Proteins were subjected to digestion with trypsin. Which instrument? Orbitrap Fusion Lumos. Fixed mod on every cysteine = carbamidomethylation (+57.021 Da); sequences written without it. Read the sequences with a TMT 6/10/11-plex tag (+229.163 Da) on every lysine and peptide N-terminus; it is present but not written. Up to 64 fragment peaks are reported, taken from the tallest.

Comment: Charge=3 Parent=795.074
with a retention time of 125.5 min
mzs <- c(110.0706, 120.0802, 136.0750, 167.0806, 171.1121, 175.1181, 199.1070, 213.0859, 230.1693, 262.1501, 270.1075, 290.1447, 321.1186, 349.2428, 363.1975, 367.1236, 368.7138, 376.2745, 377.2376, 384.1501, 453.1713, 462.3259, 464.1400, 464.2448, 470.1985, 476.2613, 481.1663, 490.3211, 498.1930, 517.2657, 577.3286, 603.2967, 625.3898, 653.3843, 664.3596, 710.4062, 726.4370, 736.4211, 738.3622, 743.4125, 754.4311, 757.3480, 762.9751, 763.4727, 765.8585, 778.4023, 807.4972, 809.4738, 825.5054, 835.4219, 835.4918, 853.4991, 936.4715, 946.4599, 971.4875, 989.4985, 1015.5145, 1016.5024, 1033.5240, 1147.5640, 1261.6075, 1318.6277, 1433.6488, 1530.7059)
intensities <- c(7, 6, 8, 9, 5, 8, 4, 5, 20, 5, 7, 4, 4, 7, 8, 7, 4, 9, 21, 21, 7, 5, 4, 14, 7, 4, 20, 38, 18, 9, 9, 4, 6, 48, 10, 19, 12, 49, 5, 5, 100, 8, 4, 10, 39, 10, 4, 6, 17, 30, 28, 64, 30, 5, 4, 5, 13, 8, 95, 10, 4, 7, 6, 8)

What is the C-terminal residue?
Residue: arginine (R).

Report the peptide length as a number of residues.
Number of residues: 20.

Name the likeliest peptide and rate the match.
FLYTVPN(+0.98)GNNPTGNSLTTSR, almost certain, 98%

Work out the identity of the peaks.
imm. F at 120.0802, imm. Y at 136.0750, int PT-CO at 171.1121, y1 at 175.1181, int PT at 199.1070, int PN(+0.98) at 213.0859, intact tag at 230.1693, y2 at 262.1501, int PN(+0.98)G at 270.1075, a1 at 349.2428, y3 at 363.1975, b1 at 377.2376, int PN(+0.98)GN at 384.1501, a2 at 462.3259, y4 at 464.2448, b2 at 490.3211, int PN(+0.98)GNN at 498.1930, y10 2+ at 517.2657, y5 at 577.3286, a3 at 625.3898, b3 at 653.3843, y6 at 664.3596, a4 at 726.4370, b4-H2O at 736.4211, b4 at 754.4311, y15-NH3 2+ at 757.3480, y15 2+ at 765.8585, y7 at 778.4023, a5 at 825.5054, y8 at 835.4219, b5-H2O at 835.4918, b5 at 853.4991, y9 at 936.4715, y10-H2O at 1015.5145, y10-NH3 at 1016.5024, y10 at 1033.5240, y11 at 1147.5640, y12 at 1261.6075, y13 at 1318.6277, y14 at 1433.6488, y15 at 1530.7059

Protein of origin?
Aminotransferase class I/classII large domain-containing protein (AADAT, A0ABI7WUK7), residues 193 to 212.

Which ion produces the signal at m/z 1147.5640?
m/z 1147.5640, ion y11, the last 11 residues (NPTGNSLTTSR), charge 1+.

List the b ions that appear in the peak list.
b1, b2, b3, b4 and b5.

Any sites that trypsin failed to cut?
None.